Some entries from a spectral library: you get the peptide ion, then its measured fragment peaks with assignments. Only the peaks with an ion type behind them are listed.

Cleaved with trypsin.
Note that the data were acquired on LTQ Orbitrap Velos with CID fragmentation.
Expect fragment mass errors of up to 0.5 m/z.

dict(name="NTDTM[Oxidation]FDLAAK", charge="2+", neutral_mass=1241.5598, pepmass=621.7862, msms=[(216.02,4,"b2"),(289.21,4,"y3"),(402.31,6,"y4"),(500.25,4,"y5-NH3"),(514.41,7,"y9++"),(517.41,6,"y5"),(555.82,12,"y10-H2O++"),(561.29,4,"b5-H2O"),(564.72,11,"y10++"),(579.39,4,"b5"),(612.74,100,"prec-H2O++"),(664.44,11,"y6"),(811.39,10,"y7"),(912.36,20,"y8"),(954.43,7,"b8"),(955.49,4,"b8 M+1"),(1007.54,3,"b9-H2O"),(1009.58,4,"y9-H2O"),(1027.45,36,"y9"),(1096.52,6,"b10")])
Reliability: 99%